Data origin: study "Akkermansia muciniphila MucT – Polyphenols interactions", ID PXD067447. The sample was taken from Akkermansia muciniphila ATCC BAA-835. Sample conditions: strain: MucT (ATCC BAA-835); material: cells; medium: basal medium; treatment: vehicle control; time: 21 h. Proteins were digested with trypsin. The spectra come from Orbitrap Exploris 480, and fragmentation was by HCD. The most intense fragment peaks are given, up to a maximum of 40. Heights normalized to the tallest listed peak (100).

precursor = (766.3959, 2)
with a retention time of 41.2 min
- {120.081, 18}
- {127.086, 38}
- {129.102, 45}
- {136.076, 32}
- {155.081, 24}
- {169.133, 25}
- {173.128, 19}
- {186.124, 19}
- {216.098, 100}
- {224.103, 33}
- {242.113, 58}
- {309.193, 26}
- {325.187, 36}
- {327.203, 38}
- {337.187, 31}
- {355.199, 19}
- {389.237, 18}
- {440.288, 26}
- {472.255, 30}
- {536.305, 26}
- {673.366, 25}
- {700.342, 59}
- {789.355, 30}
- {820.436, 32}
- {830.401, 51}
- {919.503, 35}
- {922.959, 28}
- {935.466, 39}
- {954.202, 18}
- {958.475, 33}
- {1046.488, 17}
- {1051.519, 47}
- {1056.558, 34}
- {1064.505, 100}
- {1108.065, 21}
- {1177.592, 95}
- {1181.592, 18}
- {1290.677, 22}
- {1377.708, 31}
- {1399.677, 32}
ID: GPSLLEDFHFLEK 0.99
Mods: none; Precursor error: +3.5 ppm; Intensity explained: 50%; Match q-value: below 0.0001; Taxon: Akkermansia muciniphila; Measured neutral mass: 1530.777 Da
Peak labels: 389.237: y3 | 536.305: y4 | 673.366: y5 | 820.436: y6 | 935.466: y7 | 1064.505: y8 | 1177.592: y9 | 1290.677: y10 | 1377.708: y11 | 155.081: b2 | 242.113: b3 | 355.199: b4 | 129.102: y1-18 | 1046.488: y8-18 | 224.103: b3-18 | 337.187: b4-18 | 127.086: a2 | 327.203: a4 | 120.081: immonium F